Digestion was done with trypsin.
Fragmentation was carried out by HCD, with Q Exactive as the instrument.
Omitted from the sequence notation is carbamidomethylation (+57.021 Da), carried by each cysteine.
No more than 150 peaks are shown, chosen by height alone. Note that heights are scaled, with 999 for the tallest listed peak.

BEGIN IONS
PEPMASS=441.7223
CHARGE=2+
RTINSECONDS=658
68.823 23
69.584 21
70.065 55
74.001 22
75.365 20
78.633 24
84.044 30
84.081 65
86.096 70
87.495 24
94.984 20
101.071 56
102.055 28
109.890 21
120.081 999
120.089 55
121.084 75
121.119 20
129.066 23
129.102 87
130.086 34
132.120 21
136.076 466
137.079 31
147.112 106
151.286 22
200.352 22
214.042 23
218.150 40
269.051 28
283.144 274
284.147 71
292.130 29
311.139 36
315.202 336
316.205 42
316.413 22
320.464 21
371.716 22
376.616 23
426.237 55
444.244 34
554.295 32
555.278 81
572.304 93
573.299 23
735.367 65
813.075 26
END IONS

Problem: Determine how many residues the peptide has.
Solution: 7 amino acid residues.

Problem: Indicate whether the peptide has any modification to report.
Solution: Nope.

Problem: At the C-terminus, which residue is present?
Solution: That is lysine (K).

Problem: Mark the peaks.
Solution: 120.081 [imm. F], 136.076 [imm. Y], 315.202 [y3], 283.144 [a2], 147.112 [y1], 572.304 [y5], 129.102 [y1-18], 555.278 [y5-17], 121.084 [imm. F 13C], 284.147 [a2 13C], 735.367 [y6], 84.081 [imm. K-17], 101.071 [imm. Q], 426.237 [y4-18], 70.065 [imm. P], 316.205 [y3 13C], 218.150 [y2], 311.139 [b2], 444.244 [y4], 130.086 [y1-17], 554.295 [y5-18], 137.079 [imm. Y 13C], 84.044 [imm. E-18], 292.130 [internal YQ], 102.055 [imm. E]

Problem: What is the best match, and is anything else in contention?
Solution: FYQEPAK
Posterior probability: 99%

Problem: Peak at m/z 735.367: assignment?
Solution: m/z 735.367 represents y6, namely the last 6 residues (YQEPAK), charge 1+.

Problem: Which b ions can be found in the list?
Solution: b2.